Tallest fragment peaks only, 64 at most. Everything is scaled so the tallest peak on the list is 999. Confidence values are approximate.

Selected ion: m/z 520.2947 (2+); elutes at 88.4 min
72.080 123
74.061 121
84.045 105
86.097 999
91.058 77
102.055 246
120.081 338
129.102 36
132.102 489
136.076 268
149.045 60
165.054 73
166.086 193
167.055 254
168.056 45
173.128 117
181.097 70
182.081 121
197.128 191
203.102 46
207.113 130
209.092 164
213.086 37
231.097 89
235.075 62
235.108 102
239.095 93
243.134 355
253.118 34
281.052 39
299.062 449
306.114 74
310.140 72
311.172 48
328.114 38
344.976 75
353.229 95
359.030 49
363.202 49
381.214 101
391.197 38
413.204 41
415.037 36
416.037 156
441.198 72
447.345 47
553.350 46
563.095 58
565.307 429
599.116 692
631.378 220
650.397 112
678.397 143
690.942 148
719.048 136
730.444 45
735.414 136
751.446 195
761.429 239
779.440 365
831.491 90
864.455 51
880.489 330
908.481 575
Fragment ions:
| m/z | ion |
|---|---|
| 132.102 | y(1) |
| 631.378 | y(5) |
| 730.444 | y(6) |
| 831.491 | y(7) |
| 209.092 | b(2) |
| 310.140 | b(3) |
| 565.307 | b(5) |
| 678.397 | b(6) |
| 779.440 | b(7) |
| 908.481 | b(8) |
| 243.134 | y(2)-H2O |
| 391.197 | b(4)-H2O |
| 761.429 | b(7)-H2O |
| 84.045 | a(1) |
| 181.097 | a(2) |
| 650.397 | a(6) |
| 751.446 | a(7) |
| 880.489 | a(8) |
| 203.102 | TE-CO internal |
| 213.086 | TE-H2O internal |
| 231.097 | TE internal |
| 72.080 | imm V |
| 74.061 | imm T |
| 86.097 | imm L/I |
| 102.055 | imm E |
Proposed peptides: {"(-17.03)-QPTVRITEL": 0.99}
Modified residues: cyclisation to pyroglutamate on the N-terminus
Elemental formula: C46H78N12O15
Monoisotopic mass: 1038.5710 Da
Precursor mass error: +3.7 ppm
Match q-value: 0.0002
Source protein: DNA-directed RNA polymerase II subunit RPB3 (POLR2C, P19387)
Protein positions: 6-14
Protein's organism: Homo sapiens
Neutral mass: 1038.575 Da
Stretches of unproven order: Q1-P2

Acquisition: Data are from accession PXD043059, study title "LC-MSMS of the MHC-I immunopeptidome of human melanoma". Material from Homo sapiens was analysed. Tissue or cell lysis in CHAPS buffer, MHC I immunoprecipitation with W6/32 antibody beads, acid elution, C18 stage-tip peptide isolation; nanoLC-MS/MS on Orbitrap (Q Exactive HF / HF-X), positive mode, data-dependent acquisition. Experimental condition: extract: MHC class I immunoprecipitated peptides. The peptides were measured without protease digestion.